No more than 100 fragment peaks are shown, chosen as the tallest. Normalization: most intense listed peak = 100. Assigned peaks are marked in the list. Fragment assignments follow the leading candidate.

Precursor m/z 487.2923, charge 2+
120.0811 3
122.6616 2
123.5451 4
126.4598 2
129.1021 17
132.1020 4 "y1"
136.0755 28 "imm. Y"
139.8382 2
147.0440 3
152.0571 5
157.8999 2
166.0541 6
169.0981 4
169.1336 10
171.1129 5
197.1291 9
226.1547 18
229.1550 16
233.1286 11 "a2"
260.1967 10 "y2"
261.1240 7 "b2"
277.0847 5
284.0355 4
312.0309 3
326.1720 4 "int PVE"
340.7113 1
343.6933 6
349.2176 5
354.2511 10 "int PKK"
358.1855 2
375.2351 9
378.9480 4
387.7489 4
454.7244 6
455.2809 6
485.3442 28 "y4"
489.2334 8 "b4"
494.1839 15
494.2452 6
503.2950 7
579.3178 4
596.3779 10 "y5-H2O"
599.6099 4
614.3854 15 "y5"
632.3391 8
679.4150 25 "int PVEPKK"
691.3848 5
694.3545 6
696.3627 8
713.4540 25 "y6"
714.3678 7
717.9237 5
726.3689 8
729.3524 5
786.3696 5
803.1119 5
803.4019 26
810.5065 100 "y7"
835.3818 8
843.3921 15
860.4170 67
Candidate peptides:
- YPVEPKKL, secure, 99%
Calculated monoisotopic mass: 972.5644 Da
Backbone bonds with an ion: 6 of 7
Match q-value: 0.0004
Organism: Homo sapiens
Order taken from the database: P5-K6

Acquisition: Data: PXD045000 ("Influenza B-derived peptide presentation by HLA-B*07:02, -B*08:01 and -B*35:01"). Organism of origin: Homo sapiens. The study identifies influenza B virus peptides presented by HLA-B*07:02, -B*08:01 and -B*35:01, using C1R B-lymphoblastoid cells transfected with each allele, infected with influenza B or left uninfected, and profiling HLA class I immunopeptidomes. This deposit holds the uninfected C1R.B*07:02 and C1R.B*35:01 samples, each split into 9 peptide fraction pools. Sample details: strain: C1R.B*35:01; material: B-lymphoblastoid cells; genotype: transfected with HLA-B*35:01; treatment: uninfected; extract: HLA class I peptides immunopurified with W6/32 antibody; fraction: pool 2. The peptides were analyzed without enzymatic digestion. The instrument used was Q Exactive.